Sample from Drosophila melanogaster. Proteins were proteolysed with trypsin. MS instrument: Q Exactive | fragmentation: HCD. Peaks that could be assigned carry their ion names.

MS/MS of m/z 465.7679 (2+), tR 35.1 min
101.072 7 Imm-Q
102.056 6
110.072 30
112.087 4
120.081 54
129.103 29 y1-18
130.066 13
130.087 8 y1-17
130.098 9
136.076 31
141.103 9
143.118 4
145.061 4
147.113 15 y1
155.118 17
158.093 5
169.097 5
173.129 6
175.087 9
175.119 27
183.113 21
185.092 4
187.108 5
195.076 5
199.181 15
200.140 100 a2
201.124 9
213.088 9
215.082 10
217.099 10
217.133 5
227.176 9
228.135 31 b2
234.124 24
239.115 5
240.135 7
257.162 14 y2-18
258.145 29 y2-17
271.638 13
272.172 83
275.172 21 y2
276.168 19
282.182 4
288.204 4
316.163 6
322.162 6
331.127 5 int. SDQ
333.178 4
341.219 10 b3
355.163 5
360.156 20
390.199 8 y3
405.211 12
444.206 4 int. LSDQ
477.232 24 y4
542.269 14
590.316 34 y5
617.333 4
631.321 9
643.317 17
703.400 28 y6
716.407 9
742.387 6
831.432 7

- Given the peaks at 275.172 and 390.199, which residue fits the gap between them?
  Taking the difference yields 115.027, in agreement with aspartate (D), residue mass 115.027.

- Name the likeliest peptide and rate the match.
  - NLILSDQK (99%)

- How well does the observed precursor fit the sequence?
  Expected m/z 465.7664; deviation +3.3 ppm.